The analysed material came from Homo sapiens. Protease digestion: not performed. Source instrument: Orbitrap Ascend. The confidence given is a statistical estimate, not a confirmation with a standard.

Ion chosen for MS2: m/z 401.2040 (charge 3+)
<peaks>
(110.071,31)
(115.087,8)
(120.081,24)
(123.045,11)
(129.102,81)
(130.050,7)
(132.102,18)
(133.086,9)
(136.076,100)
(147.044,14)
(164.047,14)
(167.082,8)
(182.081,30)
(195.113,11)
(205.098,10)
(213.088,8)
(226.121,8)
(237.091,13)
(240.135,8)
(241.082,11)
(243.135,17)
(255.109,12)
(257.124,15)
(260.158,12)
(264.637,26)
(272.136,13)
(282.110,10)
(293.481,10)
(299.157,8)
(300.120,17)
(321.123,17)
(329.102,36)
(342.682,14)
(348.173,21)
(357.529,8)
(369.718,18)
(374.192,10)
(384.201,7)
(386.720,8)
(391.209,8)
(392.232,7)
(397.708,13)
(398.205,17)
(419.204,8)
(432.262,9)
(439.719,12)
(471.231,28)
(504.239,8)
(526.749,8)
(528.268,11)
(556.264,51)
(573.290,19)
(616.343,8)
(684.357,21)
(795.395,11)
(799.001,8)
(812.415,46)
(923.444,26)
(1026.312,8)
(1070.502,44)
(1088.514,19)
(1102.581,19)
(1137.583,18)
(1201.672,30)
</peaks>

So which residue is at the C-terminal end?
That is leucine or isoleucine (L/I).

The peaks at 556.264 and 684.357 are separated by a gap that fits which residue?
A gap of 128.093 fits lysine (K), residue mass 128.095.

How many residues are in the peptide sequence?
9 amino acid residues.

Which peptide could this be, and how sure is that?
DRFHKQEEL, probability 0.99

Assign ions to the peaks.
132.10 = y1; 272.14 = b2; 419.20 = b3; 556.26 = b4; 684.36 = b5; 342.68 = b5(2+); 812.42 = b6; 471.23 = b7(2+); 1070.50 = b8; 243.14 = y2-H2O; 255.11 = b2-NH3; 795.40 = b6-NH3; 397.71 = b6-H2O(2+); 923.44 = b7-H2O; 526.75 = b8-H2O(2+); 391.21 = a3; 528.27 = a4; 110.07 = immonium H; 120.08 = immonium F